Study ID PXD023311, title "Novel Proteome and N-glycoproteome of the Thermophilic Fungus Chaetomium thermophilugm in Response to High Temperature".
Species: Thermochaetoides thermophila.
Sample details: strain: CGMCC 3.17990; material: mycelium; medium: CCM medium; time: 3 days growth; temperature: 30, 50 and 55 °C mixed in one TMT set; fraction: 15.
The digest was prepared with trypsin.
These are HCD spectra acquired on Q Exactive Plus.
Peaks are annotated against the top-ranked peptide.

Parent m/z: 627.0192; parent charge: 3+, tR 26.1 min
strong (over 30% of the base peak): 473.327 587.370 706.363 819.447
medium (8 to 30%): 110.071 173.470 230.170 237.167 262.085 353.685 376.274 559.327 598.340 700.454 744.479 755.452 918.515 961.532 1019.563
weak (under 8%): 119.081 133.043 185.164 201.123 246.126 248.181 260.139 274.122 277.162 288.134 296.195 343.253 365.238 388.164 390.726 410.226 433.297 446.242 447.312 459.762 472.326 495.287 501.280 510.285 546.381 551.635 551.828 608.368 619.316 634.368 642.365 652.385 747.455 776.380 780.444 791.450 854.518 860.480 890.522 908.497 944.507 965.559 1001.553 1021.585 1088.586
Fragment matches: y1 at 376.274; y2 at 473.327; y2++ at 237.167; y3 at 587.370; y4 at 700.454; y5 at 860.480; y6 at 961.532; b2 at 446.242; b3 at 559.327; b4 at 706.363; b5 at 819.447; b6 at 918.515; b7 at 1019.563; y6-NH3 at 944.507; b4-CH4SO at 642.365; b5-CH4SO at 755.452; b6-CH4SO at 854.518; b7-H2O at 1001.553; a5 at 791.450; a6 at 890.522; internal SL at 201.123; internal C(+57.02)L-CO at 246.126; internal TC(+57.02) at 262.085; internal C(+57.02)L at 274.122; internal C(+57.02)LN at 388.164; immonium C(cam) at 133.043; intact tag at 230.170
Peptide candidates:
1. (+229.16)-ESLM(+15.99)LVTC(+57.02)LNPK(+229.16) (very high, 99%)
Formula: C76[13C]8H145N17[15N]2O24S2 | Precursor error: -0.1 ppm | Matched intensity: 68% | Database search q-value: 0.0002 | Protein match: fumarate hydratase (CTHT_0012530, G0S168) | Protein positions: 481-492
Probably co-isolated: (+229.16)-LPPDQQLLPTVAK(+229.16), charge 3, m/z 626.72; its peaks: y2 at 447.312; y3 at 546.381; b4 at 652.385; y5 at 744.479; b5 at 780.444; b6 at 908.497; b7 at 1021.585